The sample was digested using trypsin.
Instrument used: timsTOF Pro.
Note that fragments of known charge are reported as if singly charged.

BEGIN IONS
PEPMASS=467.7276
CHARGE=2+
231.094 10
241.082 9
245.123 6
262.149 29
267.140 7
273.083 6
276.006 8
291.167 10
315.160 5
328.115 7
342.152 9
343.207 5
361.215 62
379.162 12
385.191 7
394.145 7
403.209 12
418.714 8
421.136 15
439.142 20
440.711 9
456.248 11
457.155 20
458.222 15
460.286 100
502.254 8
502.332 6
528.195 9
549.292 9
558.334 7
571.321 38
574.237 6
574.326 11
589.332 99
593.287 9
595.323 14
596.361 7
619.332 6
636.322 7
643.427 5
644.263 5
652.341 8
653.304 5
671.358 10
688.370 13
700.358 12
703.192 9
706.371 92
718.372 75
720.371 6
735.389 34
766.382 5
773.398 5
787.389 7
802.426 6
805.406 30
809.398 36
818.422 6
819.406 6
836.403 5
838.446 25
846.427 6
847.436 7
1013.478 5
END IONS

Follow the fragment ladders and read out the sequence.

The precursor has m/z 467.7276 and charge 2+, which gives a neutral mass of 933.441 Da.

The y-ion series, read from the C-terminus, with a start of 19.018 (water plus a proton):
y2 262.149: +243.131 = possibly D + K, or R + S
y3 361.215: +99.066 = V
y4 460.286: +99.071 = V
y5 589.332: +129.046 = E
y6 718.372: +129.040 = E
y7 805.406: +87.034 = S
From the final y ion to the whole peptide (MH+): 129.04 = E

These singly charged ions give only part of the sequence: ESEEVV<243.131>.

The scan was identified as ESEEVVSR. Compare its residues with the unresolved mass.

243.131 Da is SR, whose residues add up to 243.133.
Total: 933.440 Da calculated, 933.441 Da from the precursor.

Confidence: 99%
Interpreted peaks:
245.123  y2-NH3
262.149  y2
328.115  b3-H2O
343.207  y3-H2O
361.215  y3
403.209  y7^2
457.155  b4-H2O
460.286  y4
571.321  y5-H2O
574.237  b5
589.332  y5
700.358  y6-H2O
718.372  y6
787.389  y7-H2O
805.406  y7